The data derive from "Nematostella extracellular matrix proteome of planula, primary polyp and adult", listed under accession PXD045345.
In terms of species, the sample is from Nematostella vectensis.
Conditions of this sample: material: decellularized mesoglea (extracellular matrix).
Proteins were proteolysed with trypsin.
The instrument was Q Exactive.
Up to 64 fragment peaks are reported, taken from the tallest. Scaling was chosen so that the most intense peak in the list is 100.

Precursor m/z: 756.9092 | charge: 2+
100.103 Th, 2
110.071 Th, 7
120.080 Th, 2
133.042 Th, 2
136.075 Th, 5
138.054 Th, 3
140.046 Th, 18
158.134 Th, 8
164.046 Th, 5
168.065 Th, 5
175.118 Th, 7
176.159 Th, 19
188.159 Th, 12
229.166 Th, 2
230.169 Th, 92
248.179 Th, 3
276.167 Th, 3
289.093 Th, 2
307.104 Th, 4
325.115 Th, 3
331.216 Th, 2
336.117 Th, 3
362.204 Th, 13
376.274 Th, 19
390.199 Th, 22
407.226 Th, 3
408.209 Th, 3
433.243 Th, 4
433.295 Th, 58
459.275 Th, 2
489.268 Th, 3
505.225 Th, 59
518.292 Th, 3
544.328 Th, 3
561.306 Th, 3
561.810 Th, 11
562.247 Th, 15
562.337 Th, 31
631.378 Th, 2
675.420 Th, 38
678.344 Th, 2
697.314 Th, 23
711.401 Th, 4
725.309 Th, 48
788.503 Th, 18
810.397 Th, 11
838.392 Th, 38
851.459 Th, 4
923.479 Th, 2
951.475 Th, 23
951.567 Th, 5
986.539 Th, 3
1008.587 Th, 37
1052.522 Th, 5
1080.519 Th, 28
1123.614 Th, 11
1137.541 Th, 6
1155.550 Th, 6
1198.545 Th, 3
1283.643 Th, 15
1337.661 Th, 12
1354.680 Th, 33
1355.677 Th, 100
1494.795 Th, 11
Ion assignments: 376.274: y1+, 433.295: y2+, 562.337: y3+, 675.420: y4+, 788.503: y5+, 951.567: y6+, 1008.587: y7+, 1123.614: y8+, 390.199: b1+, 505.225: b2+, 562.247: b3+, 725.309: b4+, 838.392: b5+, 951.475: b6+, 1080.519: b7+, 1137.541: b8+, 544.328: y3-H2O+, 362.204: a1+, 697.314: a4+, 810.397: a5+, 923.479: a6+, 1052.522: a7+, 336.117: int. DGY, 133.042: imm(C(cam)), 136.075: imm(Y), 230.169: tag ion
First choice: (+229.16)-C(+57.02)DGYILEGK(+229.16)
Confidence in the match: 0.99
Backbone bonds with an ion: 8 of 8
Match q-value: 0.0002
Protein: 40S ribosomal protein S8 (NEMVEDRAFT_v1g195152, A7T0C1)
Protein positions: 185-193
Observed mass: 1511.804 Da